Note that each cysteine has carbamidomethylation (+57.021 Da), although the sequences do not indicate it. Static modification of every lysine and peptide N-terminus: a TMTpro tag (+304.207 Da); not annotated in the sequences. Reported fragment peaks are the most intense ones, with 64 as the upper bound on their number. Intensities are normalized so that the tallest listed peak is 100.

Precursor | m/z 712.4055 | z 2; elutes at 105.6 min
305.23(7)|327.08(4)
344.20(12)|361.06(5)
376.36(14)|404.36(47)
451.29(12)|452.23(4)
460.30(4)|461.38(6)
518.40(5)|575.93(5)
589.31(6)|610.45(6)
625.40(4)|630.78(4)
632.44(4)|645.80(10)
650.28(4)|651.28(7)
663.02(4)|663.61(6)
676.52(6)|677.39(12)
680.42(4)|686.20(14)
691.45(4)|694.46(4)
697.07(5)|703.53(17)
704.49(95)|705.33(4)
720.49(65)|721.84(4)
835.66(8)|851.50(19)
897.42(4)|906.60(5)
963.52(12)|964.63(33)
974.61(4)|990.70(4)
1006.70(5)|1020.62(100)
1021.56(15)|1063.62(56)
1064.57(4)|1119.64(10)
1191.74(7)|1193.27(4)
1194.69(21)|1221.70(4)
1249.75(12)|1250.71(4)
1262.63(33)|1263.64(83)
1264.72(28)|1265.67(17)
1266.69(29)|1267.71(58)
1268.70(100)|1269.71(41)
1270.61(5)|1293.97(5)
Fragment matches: 460.30 -> y3+ +VWR | 720.49 -> y5+ +FL | 835.66 -> y6+ +D | 906.60 -> y7+ +A | 963.52 -> y8+ +G | 1020.62 -> y9+ +G | 404.36 -> b1+ +V | 461.38 -> b2+ +G | 518.40 -> b3+ +G | 589.31 -> b4+ +A | 704.49 -> b5+ +D | 851.50 -> b6+ +F | 964.63 -> b7+ +L | 1063.62 -> b8+ +V | 1249.75 -> b9+ +W | 344.20 -> y2-NH3+ | 376.36 -> a1+ | 676.52 -> a5+ | 703.53 -> prec-H2O++ | 705.33 -> b5+ M+1 | 1021.56 -> y9+ M+1 | 1064.57 -> b8+ M+1 | 1250.71 -> b9+ M+1
Proposed peptide: VGGADFLVWR (prob. 99%)
Elemental formula: C61[13C]7H103N15[15N]2O16
Monoisotopic mass: 1422.7944 Da
Precursor mass error: +1.4 ppm
Bonds covered: 9 of 9
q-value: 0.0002
Protein match: Inner nuclear membrane protein Man1 (Lemd3, Q9WU40)
Position in protein: 747-756
Organism: Mus musculus
Stretches of unproven order: none

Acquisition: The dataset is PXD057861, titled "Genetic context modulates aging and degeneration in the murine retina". Source species: Mus musculus. The sample: material: retina; mixed conditions: nine mouse strains at 4, 12 and 18 months, both sexes, plus pooled carrier channel. The peptides result from digestion with trypsin. Mass spectrometer: Orbitrap Eclipse. Fragmentation method: CID. Fragments were measured at unit resolution, so match them within 0.5 m/z.